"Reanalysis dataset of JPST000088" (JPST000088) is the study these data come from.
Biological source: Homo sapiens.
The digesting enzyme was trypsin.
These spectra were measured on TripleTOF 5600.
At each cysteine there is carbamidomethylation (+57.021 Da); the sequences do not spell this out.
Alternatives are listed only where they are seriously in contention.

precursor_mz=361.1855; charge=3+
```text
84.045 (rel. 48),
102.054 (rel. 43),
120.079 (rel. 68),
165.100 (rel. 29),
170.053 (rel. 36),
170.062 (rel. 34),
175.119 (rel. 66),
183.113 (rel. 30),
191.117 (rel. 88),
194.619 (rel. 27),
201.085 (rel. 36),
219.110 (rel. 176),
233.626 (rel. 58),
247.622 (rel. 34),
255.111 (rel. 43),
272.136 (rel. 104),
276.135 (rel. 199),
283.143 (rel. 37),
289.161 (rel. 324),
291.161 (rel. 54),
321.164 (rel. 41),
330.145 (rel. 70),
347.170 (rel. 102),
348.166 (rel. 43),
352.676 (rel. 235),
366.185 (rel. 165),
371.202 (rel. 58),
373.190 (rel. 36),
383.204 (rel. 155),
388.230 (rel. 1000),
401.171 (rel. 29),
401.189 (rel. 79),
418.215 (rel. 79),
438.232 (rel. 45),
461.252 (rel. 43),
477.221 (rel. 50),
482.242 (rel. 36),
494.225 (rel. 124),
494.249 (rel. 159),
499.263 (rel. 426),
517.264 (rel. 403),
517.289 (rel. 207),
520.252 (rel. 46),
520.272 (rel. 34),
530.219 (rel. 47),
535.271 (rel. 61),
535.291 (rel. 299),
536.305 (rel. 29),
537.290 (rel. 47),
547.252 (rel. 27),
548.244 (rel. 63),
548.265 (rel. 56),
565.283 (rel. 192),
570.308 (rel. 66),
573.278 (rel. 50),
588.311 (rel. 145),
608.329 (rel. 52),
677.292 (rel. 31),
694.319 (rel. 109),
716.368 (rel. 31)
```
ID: FAFQAEVNR
Probability: 0.99
Other possibilities: none in contention
Chemical formula: C49H72N14O14
Calculated mass: 1080.5352 Da
Mass error: -0.5 ppm
Protein's organism: Homo sapiens
Observed mass: 1080.535 Da
Order not fixed by the main ion series: F1-A2
Interpreted peaks: immonium E-H2O at 84.045, immonium E at 102.054, immonium F at 120.079, y1 at 175.119, a2 at 191.117, y3²⁺ at 194.619, int AE at 201.085, b2 at 219.110, y2-NH3 at 272.136, int FQ at 276.135, y2 at 289.161, int AFQ at 347.170, b3-H2O at 348.166, b3 at 366.185, y3-NH3 at 371.202, y3 at 388.230, b4-NH3 at 477.221, b4 at 494.249, y4-H2O at 499.263, y4 at 517.264, b5-NH3 at 548.244, b5 at 565.283, y5-H2O at 570.308, y5 at 588.311, b6-NH3 at 677.292, b6 at 694.319, y6 at 716.368